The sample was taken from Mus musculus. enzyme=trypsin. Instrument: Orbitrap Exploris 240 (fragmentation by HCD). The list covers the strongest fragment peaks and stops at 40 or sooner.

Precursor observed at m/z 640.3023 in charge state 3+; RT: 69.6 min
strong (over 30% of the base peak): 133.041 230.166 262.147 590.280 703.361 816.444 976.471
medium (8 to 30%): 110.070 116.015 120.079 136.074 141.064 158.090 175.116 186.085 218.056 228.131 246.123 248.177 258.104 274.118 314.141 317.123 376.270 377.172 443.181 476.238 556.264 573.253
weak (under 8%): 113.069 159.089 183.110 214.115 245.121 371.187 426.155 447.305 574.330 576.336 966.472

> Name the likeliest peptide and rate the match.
{"NAQELAC(+57.02)GVC(+57.02)LLNVDSR": "99%"}

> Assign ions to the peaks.
y1 175.116, y2 262.147, y3 377.172, y4 476.238, y5 590.280, y6 703.361, y7 816.444, y8 976.471, b2 186.085, b3 314.141, b4 443.181, b5 556.264, y2-17 245.121, y5-17 573.253, b4-17 426.155, a2 158.090, int. NV 214.115, int. C(+57.02)G 218.056, int. LN 228.131, int. C(+57.02)L-28 246.123, int. QE 258.104, int. C(+57.02)L 274.118, int. C(+57.02)GV 317.123, int. QEL 371.187, C(cam) immonium 133.041

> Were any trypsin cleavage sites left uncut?
Missed sites: 0.

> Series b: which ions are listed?
b2, b3, b4 and b5.